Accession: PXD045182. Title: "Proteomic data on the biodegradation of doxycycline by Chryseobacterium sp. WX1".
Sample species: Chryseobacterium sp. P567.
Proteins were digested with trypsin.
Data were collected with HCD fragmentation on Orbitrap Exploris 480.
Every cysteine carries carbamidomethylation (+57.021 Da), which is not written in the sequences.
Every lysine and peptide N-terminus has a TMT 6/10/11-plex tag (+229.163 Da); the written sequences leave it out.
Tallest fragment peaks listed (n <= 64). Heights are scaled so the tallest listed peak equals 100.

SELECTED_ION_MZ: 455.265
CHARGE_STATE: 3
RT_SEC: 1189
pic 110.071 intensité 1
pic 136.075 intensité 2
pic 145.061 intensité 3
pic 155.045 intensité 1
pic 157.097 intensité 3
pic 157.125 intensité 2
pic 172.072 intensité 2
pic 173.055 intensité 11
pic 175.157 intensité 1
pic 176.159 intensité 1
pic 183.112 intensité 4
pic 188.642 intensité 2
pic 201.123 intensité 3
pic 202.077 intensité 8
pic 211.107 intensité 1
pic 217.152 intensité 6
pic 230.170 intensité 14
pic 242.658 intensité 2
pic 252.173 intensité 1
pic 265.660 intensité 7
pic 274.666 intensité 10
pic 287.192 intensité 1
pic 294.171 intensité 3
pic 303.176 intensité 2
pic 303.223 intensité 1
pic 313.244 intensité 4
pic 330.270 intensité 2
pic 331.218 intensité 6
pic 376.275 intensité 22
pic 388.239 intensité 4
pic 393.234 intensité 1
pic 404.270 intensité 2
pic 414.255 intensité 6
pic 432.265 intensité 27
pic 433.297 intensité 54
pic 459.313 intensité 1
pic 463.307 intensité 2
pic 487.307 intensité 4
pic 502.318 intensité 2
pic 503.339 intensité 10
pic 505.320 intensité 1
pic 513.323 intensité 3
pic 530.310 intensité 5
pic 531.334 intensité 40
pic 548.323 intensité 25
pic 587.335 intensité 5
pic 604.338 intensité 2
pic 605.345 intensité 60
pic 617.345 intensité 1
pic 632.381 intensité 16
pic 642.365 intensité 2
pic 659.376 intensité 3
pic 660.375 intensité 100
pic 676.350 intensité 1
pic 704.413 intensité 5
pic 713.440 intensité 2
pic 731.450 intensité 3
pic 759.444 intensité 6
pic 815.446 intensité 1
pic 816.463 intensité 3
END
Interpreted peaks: {"376.28": "y1 +K", "188.64": "y1^2+", "433.30": "y2 +G", "217.15": "y2^2+", "548.32": "y3 +N[Deamidated]", "274.67": "y3^2+", "605.35": "y4 +G", "303.18": "y4^2+", "704.41": "y5 +V", "331.22": "b1 +T", "432.27": "b2 +T", "531.33": "b3 +V", "660.38": "b4 +E", "759.44": "b5 +V", "816.46": "b6 +G", "530.31": "y3-H2O", "587.34": "y4-H2O", "815.45": "y6-H2O", "414.26": "b2-H2O", "513.32": "b3-H2O", "642.37": "b4-H2O", "303.22": "a1", "404.27": "a2", "503.34": "a3", "632.38": "a4", "731.45": "a5", "145.06": "internal GN[Deamidated]-CO", "157.10": "internal VG", "173.06": "internal GN[Deamidated]", "183.11": "internal TV-H2O", "201.12": "internal TV", "230.17": "tag ion"}
Assignment: TTVEVGN[Deamidated]GK
Reliability: very high
Modifications: deamidation on N7 | Chemical formula: C53[13C]8H104N12[15N]2O20 | Bond coverage: 8 of 8 | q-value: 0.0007 | Source protein: Phenylalanine--tRNA ligase beta subunit (pheT, A0AAJ1R589) | Location: 68-76 | Measured neutral mass: 1362.773 Da | Residues the ladder does not order: none